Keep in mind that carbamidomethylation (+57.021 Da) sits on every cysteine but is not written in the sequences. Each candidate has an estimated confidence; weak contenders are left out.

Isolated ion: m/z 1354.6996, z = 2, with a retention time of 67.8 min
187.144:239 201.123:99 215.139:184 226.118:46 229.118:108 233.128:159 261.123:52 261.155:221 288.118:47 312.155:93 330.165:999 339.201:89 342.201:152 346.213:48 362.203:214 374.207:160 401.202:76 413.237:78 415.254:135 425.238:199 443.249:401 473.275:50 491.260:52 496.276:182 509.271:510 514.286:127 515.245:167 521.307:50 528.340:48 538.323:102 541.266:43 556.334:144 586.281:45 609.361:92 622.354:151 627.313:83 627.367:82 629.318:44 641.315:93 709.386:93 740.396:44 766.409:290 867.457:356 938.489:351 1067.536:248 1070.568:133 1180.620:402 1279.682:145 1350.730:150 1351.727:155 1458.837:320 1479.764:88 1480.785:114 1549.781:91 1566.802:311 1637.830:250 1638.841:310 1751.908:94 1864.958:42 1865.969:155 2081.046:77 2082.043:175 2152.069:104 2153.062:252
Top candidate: TLDLIASENLASEAVLEATGSIFTNK with an M+1 precursor
How sure: medium
Not ruled out: none
Annotation: 261.155 y2, 362.203 y3, 509.271 y4, 622.354 y5, 709.386 y6, 766.409 y7, 867.457 y8, 938.489 y9, 1067.536 y10, 1180.620 y11, 1279.682 y12, 1350.730 y13, 1479.764 y14, 1566.802 y15, 1637.830 y16, 1864.958 y18, 2081.046 y20, 2152.069 y21, 215.139 b2, 330.165 b3, 443.249 b4, 556.334 b5, 627.367 b6, 1070.568 b10, 491.260 y4-H2O, 1549.781 y15-NH3, 312.155 b3-H2O, 425.238 b4-H2O, 538.323 b5-H2O, 609.361 b6-H2O, 1751.908 b17-H2O, 187.144 a2, 415.254 a4, 528.340 a5, 201.123 int(SI), 229.118 int(LD), 288.118 int(ASE), 342.201 int(LDL), 401.202 int(IASE), 413.237 int(DLIA), 1351.727 y13+i, 1638.841 y16+i, 1865.969 y18+i, 2082.043 y20+i, 2153.062 y21+i

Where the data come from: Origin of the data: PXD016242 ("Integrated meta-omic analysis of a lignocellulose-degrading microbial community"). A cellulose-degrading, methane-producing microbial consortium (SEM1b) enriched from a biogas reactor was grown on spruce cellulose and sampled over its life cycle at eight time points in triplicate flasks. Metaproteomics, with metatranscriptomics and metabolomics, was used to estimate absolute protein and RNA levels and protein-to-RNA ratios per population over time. The sample: organism: SEM1b microbial consortium (Ruminiclostridium thermocellum, Coprothermobacter proteolyticus, Methanothermobacter thermautotrophicus and others); material: cells from culture; medium: spruce cellulose medium; time: 18 h. Peptides were produced with trypsin as the protease. The spectra come from Q Exactive, and fragmentation was by HCD.